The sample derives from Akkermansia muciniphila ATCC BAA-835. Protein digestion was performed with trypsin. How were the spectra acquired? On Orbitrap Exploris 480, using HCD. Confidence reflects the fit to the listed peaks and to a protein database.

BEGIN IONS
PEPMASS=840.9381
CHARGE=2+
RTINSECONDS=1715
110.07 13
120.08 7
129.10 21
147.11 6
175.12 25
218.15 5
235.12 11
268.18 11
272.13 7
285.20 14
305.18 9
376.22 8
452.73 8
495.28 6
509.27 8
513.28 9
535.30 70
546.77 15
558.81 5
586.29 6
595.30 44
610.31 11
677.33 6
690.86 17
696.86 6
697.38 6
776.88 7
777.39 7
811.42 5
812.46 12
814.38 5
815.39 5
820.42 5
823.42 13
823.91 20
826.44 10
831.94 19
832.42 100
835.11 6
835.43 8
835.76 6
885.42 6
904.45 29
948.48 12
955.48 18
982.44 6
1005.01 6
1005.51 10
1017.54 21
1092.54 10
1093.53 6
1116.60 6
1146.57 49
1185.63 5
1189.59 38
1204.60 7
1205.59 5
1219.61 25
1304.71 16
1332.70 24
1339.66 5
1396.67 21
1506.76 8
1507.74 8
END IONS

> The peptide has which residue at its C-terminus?
The residue is arginine (R).

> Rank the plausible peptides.
KRGPFLNMSDFVNR (secure, 99%)

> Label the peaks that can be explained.
y1 = 175.12, y4 = 535.30, y8 = 982.44, y12 = 1396.67, y13 2+ = 776.88, b2 = 285.20, b10 = 1146.57, b12 2+ = 696.86, b13 = 1506.76, y2-NH3 = 272.13, b2-NH3 = 268.18, parent-H2O 2+ = 831.94, parent-NH3 2+ = 832.42, immonium F = 120.08, y13 2+ M+1 = 777.39

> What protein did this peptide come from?
Verru_Chthon cassette protein A (Amuc_0172, B2ULX2), residues 1127 to 1140 (not unique: other genes encoding it, 1).

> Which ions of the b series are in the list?
b2, b10, b12 and b13.

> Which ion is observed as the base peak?
The ion at m/z 832.42 is parent-NH3 2+, corresponding to the whole peptide after loss of ammonia.